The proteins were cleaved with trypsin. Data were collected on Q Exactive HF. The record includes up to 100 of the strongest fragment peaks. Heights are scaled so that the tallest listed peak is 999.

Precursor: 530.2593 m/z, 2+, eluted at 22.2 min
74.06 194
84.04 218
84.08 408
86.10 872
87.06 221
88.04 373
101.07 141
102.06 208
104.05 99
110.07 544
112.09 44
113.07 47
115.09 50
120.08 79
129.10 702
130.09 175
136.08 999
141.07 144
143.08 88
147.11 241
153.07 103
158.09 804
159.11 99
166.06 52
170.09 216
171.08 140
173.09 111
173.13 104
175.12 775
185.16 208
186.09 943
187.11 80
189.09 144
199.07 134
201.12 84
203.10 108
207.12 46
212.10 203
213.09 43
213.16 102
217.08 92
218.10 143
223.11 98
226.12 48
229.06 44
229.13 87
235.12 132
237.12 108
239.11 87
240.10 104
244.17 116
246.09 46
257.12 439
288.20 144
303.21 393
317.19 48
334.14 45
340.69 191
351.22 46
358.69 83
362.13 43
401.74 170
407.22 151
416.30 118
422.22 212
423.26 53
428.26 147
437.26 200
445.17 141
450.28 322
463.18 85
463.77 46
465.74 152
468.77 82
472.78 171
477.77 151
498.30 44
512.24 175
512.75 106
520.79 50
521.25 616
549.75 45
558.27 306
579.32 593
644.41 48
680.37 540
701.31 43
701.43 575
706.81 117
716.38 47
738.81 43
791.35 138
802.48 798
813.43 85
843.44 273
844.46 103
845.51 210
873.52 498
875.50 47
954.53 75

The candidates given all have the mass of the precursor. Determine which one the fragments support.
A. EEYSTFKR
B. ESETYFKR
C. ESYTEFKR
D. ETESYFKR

C = ESYTEFKR. b and y ions that find a matching peak: 4 for A, 7 for B, 10 for C and 4 for D.

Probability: 0.99
Annotated peaks: 74.06 is imm. T; 84.04 is imm. E-H2O; 84.08 is imm. K-NH3; 102.06 is a1; 112.09 is imm. R-NH3; 120.08 is imm. F; 136.08 is imm. Y; 158.09 is y1-NH3; 175.12 is y1; 189.09 is a2; 199.07 is b2-H2O; 217.08 is b2; 303.21 is y2; 340.69 is y5²⁺; 362.13 is b3-H2O; 422.22 is y6²⁺; 450.28 is y3; 463.18 is b4-H2O; 465.74 is y7²⁺; 521.25 is p-H2O²⁺; 579.32 is y4; 680.37 is y5; 843.44 is y6
Probable co-eluting peptide: NAATGLDIKR (2+), giving 186.09 is b2; 257.12 is b3; 416.30 is y3; 644.41 is y5; 701.43 is y6; 802.48 is y7; 873.52 is y8